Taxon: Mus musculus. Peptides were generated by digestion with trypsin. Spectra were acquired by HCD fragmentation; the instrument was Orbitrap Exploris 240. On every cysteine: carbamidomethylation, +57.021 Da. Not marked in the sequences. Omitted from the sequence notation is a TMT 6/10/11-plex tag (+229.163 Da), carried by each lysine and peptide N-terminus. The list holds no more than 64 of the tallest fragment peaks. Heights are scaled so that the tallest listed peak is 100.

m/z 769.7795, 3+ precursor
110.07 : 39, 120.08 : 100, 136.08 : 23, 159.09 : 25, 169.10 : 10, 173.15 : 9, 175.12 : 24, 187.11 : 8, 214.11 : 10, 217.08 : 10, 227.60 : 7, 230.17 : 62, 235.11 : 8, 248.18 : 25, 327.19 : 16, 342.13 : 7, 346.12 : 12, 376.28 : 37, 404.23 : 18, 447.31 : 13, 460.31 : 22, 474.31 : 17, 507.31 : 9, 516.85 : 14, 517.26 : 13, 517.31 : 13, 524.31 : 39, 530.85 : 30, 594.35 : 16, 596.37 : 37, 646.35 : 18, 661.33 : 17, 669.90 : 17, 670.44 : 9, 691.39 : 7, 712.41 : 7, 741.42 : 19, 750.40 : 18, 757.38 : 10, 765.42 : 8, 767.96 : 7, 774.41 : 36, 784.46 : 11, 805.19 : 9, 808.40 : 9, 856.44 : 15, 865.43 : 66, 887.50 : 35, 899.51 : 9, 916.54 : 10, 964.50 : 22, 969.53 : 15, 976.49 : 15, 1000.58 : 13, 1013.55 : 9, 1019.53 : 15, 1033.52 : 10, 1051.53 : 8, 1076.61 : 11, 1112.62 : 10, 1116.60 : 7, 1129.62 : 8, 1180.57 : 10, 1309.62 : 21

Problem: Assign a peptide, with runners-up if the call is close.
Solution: VKNFLMFLDFSMK
Confidence: 99%

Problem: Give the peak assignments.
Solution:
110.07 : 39 none, 120.08 : 100 F immonium, 136.08 : 23 none, 159.09 : 25 none, 169.10 : 10 none, 173.15 : 9 none, 175.12 : 24 none, 187.11 : 8 none, 214.11 : 10 none, 217.08 : 10 none, 227.60 : 7 none, 230.17 : 62 tag ion, 235.11 : 8 none, 248.18 : 25 none, 327.19 : 16 none, 342.13 : 7 none, 346.12 : 12 none, 376.28 : 37 y1, 404.23 : 18 none, 447.31 : 13 none, 460.31 : 22 none, 474.31 : 17 b4^2, 507.31 : 9 y2, 516.85 : 14 none, 517.26 : 13 none, 517.31 : 13 none, 524.31 : 39 none, 530.85 : 30 b5^2, 594.35 : 16 y3, 596.37 : 37 b6^2, 646.35 : 18 none, 661.33 : 17 none, 669.90 : 17 b7^2, 670.44 : 9 none, 691.39 : 7 none, 712.41 : 7 none, 741.42 : 19 y4, 750.40 : 18 none, 757.38 : 10 none, 765.42 : 8 none, 767.96 : 7 none, 774.41 : 36 none, 784.46 : 11 none, 805.19 : 9 none, 808.40 : 9 none, 856.44 : 15 y5, 865.43 : 66 none, 887.50 : 35 none, 899.51 : 9 none, 916.54 : 10 none, 964.50 : 22 none, 969.53 : 15 y6, 976.49 : 15 none, 1000.58 : 13 none, 1013.55 : 9 none, 1019.53 : 15 none, 1033.52 : 10 none, 1051.53 : 8 none, 1076.61 : 11 none, 1112.62 : 10 none, 1116.60 : 7 y7, 1129.62 : 8 none, 1180.57 : 10 none, 1309.62 : 21 none